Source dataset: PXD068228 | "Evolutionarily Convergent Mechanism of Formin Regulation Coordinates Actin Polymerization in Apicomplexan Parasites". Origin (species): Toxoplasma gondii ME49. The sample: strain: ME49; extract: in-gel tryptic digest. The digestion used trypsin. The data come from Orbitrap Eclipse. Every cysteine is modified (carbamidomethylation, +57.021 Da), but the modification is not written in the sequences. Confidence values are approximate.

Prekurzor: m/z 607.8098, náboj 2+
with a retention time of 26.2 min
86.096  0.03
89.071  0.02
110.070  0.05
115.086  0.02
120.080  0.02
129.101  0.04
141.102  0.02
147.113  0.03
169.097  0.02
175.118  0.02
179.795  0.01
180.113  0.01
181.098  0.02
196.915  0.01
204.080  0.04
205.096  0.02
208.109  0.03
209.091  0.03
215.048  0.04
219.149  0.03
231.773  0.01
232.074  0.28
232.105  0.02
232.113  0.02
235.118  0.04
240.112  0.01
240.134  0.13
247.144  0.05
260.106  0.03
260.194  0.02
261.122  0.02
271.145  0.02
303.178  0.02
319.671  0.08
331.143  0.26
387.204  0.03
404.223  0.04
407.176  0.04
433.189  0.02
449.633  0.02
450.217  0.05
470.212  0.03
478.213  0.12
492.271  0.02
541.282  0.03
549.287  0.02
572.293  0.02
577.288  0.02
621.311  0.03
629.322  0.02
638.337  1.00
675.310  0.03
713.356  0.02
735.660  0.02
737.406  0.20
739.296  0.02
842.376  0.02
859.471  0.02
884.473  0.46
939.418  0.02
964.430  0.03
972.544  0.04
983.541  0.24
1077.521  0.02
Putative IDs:
* ACVFVPHTAGR: very high
Mods: only the fixed ones; Chemical formula: C53H83N17O14S; Precursor mass error: +2.0 ppm; Cleavages seen: 9 of 10; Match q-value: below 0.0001; Protein match: Ribosomal protein RPS5 (RPS5, A0A125YNF9); Neutral mass: 1213.605 Da; Residues the ladder does not order: A9-G10
Annotation:
y(1) +R	175.118
y(3) +AG	303.178
y(4) +T	404.223
y(5) +H	541.282
y(5)²⁺	271.145
y(6) +P	638.337
y(6)²⁺	319.671
y(7) +V	737.406
y(8) +F	884.473
y(9) +V	983.541
y(9)²⁺	492.271
y(10)²⁺ +C	572.293
b(2) +AC	232.074
b(3) +V	331.143
b(4) +F	478.213
b(5) +V	577.288
y(4)-NH3	387.204
y(6)-NH3	621.311
a(2)	204.080
a(4)	450.217
a(5)	549.287
int VF-CO	219.149
int CV-CO	232.113
int PH	235.118
int VF	247.144
int CV	260.106
int CVF	407.176
imm H	110.070
imm F	120.080